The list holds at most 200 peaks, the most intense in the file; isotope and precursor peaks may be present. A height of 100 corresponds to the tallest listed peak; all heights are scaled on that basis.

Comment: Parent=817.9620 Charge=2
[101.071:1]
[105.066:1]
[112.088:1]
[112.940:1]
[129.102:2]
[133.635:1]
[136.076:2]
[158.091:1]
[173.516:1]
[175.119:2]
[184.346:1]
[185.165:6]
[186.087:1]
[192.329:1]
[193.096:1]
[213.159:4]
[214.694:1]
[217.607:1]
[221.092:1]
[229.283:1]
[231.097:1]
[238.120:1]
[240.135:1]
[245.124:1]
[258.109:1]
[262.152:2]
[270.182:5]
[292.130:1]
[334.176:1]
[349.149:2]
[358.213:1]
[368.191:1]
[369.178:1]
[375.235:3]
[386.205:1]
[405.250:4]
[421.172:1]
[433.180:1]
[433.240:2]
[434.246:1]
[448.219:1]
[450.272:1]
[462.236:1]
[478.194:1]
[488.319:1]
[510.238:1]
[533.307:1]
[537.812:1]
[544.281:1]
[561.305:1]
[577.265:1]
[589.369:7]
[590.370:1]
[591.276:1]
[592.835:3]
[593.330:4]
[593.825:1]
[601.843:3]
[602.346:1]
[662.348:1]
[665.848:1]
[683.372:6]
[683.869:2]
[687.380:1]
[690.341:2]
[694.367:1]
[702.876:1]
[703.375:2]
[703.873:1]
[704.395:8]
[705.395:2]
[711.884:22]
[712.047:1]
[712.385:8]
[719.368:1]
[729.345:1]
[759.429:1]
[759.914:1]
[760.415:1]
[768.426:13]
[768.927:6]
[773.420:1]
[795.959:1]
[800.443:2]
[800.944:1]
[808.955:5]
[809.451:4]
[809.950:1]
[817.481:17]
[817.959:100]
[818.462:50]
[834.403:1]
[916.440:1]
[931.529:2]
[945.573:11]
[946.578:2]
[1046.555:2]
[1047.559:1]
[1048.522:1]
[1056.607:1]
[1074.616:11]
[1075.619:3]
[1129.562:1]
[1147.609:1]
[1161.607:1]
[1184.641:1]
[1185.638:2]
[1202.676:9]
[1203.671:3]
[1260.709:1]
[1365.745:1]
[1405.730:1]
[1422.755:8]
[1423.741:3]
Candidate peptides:
1. VLGYQEKIDTILSR (very strong)
Molecular formula: C73H123N19O23 | Explained intensity: 90% | Cleavages seen: 12 of 13 | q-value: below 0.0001 | Protein match: Glycine--tRNA ligase (glyQS, F0RFH7) | Protein positions: 144-157 | Residues whose order the peaks leave open: K7-I8
Fragment matches:
- immonium Q, 101.071
- immonium R-NH3, 112.088
- immonium Y, 136.076
- y1-NH3, 158.091
- y1, 175.119
- a2, 185.165
- int GY-CO, 193.096
- b2, 213.159
- int GY, 221.092
- y2-NH3, 245.124
- int QE, 258.109
- y2, 262.152
- b3, 270.182
- int YQ, 292.130
- int LGY, 334.176
- int GYQ, 349.149
- y3-NH3, 358.213
- int QEK-H2O, 368.191
- y3, 375.235
- int QEK, 386.205
- a4, 405.250
- int YQE, 421.172
- b4, 433.240
- b4 13C, 434.246
- int LGYQ, 462.236
- int GYQE, 478.194
- y4, 488.319
- a5, 533.307
- y9++, 537.812
- b5-NH3, 544.281
- b5, 561.305
- y5, 589.369
- y5 13C, 590.370
- y10-H2O++, 592.835
- y10-NH3++, 593.330
- y10++, 601.843
- y10++ 13C, 602.346
- a6, 662.348
- y11++, 683.372
- y11++ 13C, 683.869
- b12++, 687.380
- b6, 690.341
- y12-H2O++, 702.876
- y12-NH3++, 703.375
- y12-NH3++ 13C, 703.873
- y6, 704.395
- y6 13C, 705.395
- y12++, 711.884
- y12++ 13C, 712.385
- y13-H2O++, 759.429
- y13-NH3++, 759.914
- y13-NH3++ 13C, 760.415
- y13++, 768.426
- y13++ 13C, 768.927
- b7-H2O, 800.443
- prec-H2O++, 808.955
- prec-H2O++ 13C, 809.451
- prec-H2O++ 13C2, 809.950
- prec++, 817.959
- prec++ 13C, 818.462
- b8, 931.529
- y8, 945.573
- y8 13C, 946.578
- b9, 1046.555
- b9 13C, 1047.559
- y9-H2O, 1056.607
- y9, 1074.616
- y9 13C, 1075.619
- b10, 1147.609
- y10-NH3, 1185.638
- y10, 1202.676
- y10 13C, 1203.671
- y11, 1365.745
- y12-NH3, 1405.730
- y12, 1422.755

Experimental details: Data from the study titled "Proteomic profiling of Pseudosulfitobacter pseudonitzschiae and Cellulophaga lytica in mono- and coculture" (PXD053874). Species listed for the study: Cellulophaga lytica and Pseudosulfitobacter pseudonitzschiae. Sample details: material: cells from agar colonies; medium: RMAR agar (1.2% agar). The protease here was trypsin. Setup: Orbitrap Exploris 480, HCD.